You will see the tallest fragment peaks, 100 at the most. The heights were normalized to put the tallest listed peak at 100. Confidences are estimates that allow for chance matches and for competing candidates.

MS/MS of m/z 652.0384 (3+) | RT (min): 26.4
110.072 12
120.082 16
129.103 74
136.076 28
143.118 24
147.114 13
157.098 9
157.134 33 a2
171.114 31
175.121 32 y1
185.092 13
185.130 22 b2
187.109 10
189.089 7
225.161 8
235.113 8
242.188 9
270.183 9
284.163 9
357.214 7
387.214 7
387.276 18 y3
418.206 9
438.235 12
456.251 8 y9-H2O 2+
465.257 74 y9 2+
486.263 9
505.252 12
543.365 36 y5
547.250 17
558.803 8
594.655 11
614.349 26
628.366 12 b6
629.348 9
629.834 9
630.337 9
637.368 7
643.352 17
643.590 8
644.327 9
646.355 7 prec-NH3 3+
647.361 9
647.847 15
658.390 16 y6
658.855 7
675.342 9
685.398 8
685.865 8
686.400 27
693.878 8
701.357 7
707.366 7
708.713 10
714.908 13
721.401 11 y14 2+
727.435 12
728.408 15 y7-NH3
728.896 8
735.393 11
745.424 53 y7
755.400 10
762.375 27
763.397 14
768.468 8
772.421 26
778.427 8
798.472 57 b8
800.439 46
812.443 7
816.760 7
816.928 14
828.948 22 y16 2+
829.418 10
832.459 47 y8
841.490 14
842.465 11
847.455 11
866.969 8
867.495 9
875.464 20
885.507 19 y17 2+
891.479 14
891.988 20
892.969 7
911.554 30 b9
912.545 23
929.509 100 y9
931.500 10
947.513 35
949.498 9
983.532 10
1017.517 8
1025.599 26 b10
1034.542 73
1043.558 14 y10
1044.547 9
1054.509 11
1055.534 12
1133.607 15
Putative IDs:
  AILKSDLGLNPSSDGVVIR	almost certain, 99%
Formula: C85H148N24O28
Calculated monoisotopic mass: 1953.0895 Da
Precursor error: +2.0 ppm
Intensity explained: 36%
Cleavages seen: 13 of 18
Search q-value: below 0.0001
Taxon: Acididesulfobacillus acetoxydans
Further peaks fit a co-eluting peptide: TGSIKPHTKFSGEVYVLSKEEGGR, charge 4, m/z 652.35; its peaks: y4 418.206, y5 547.250, y6 675.342, y7 762.375, y8 875.464

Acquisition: Sample from Acididesulfobacillus acetoxydans. Recorded for this sample: strain: DSM 29876; material: cells; medium: anoxic basal medium with glycerol and yeast extract; time: mid-exponential phase; treatment: sulfate as electron acceptor (20 mM sulfate). Proteolysis was carried out with trypsin. Fragmentation by HCD; spectra measured on Orbitrap Exploris 480.